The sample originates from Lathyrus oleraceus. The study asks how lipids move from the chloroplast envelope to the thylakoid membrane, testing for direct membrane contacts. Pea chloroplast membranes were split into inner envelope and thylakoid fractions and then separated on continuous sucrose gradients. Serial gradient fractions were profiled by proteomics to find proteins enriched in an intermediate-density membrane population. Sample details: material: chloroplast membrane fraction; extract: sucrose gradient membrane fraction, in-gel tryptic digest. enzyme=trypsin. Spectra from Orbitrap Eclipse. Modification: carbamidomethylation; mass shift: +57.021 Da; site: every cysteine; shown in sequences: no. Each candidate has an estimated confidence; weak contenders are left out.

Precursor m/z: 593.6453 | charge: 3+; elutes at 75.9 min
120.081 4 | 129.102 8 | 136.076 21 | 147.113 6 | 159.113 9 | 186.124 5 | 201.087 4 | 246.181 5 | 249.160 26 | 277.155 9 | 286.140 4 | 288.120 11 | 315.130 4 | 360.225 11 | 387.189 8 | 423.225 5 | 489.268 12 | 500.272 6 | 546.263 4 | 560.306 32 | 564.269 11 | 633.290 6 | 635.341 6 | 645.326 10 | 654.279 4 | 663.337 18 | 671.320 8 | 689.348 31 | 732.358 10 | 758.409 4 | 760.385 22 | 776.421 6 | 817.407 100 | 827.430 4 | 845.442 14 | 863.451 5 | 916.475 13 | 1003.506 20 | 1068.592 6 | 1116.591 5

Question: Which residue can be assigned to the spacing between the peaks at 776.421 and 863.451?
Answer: Spacing 87.030 -> serine (S), residue mass 87.032.

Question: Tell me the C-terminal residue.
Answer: Lysine, i.e. K.

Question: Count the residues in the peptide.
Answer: 17 amino acid residues.

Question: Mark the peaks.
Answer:
y1 +K: 147.113
y2 +V: 246.181
y3 +N: 360.225
y4 +E: 489.268
y5 +A: 560.306
y6 +E: 689.348
y7 +A: 760.385
y8 +G: 817.407
y9 +V: 916.475
y10 +S: 1003.506
y11 +L: 1116.591
b2 +YL: 277.155
b5 +TGE: 564.269
b6 +V: 663.337
b7 +L: 776.421
b8 +S: 863.451
y1-H2O: 129.102
b6-H2O: 645.326
b7-H2O: 758.409
b8-H2O: 845.442
a2: 249.160
a6: 635.341
int. AE: 201.087
int. GEV: 286.140
int. TGE: 288.120
int. AEN: 315.130
int. TGEV: 387.189
imm(Y): 136.076

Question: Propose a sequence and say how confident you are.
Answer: {"YLTGEVLSVGAEAENVK": 0.99}

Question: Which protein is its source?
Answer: Uncharacterized protein (KIW84_046253, A0A9D5AYE9, Pisum sativum), residues 82 to 98.